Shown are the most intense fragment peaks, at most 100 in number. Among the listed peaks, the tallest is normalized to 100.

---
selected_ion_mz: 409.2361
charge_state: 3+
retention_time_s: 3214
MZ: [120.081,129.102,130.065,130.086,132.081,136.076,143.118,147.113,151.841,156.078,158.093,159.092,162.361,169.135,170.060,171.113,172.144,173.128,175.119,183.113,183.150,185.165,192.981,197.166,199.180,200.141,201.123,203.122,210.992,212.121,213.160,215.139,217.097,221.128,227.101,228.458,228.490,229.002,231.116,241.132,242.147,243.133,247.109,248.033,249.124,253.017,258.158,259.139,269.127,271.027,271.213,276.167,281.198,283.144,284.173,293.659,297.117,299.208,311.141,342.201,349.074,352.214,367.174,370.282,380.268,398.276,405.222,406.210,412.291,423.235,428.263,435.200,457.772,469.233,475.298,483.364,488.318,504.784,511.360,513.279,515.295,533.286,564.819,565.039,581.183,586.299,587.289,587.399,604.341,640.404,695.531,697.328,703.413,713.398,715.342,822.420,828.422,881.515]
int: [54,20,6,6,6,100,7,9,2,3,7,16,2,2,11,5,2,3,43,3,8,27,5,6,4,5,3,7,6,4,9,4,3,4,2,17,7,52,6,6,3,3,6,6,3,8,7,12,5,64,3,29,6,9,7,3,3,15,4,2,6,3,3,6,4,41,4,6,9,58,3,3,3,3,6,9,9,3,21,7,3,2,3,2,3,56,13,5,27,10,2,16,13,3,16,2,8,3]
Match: KAVVLEYFTR
How sure: very strong, 99%
Elemental formula: C58H92N14O15
Calculated mass: 1224.6867 Da
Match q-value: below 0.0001
Protein match: Ribonuclease P protein subunit p29 (POP4, O95707)
Protein positions: 54-63
Organism: Homo sapiens
Order taken from the database: K1-A2
Interpreted peaks: {"immonium F": 120.081, "immonium Y": 136.076, "int(AV-CO)": 143.118, "y1-NH3": 158.093, "int(AV)": 171.113, "a2": 172.144, "y1": 175.119, "b2-NH3": 183.113, "int(VL-CO)": 185.165, "b2": 200.141, "y3^2": 212.121, "int(VL)": 213.160, "int(LE-CO)": 215.139, "int(FT-CO)": 221.128, "int(LE)": 243.133, "int(FT)": 249.124, "y2-H2O": 258.158, "y2-NH3": 259.139, "a3": 271.213, "y2": 276.167, "b3-H2O": 281.198, "int(YF-CO)": 283.144, "b3": 299.208, "int(YF)": 311.141, "int(VLE)": 342.201, "a4": 370.282, "b4-H2O": 380.268, "b4": 398.276, "y3-H2O": 405.222, "y3-NH3": 406.210, "y3": 423.235, "a5": 483.364, "y8-H2O^2": 504.784, "b5": 511.360, "y4": 586.299, "b6": 640.404, "y5-H2O": 697.328, "y5": 715.342, "y6": 828.422}

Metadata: Species: Homo sapiens. enzyme=trypsin. MS instrument: Orbitrap Exploris 480 | fragmentation: HCD.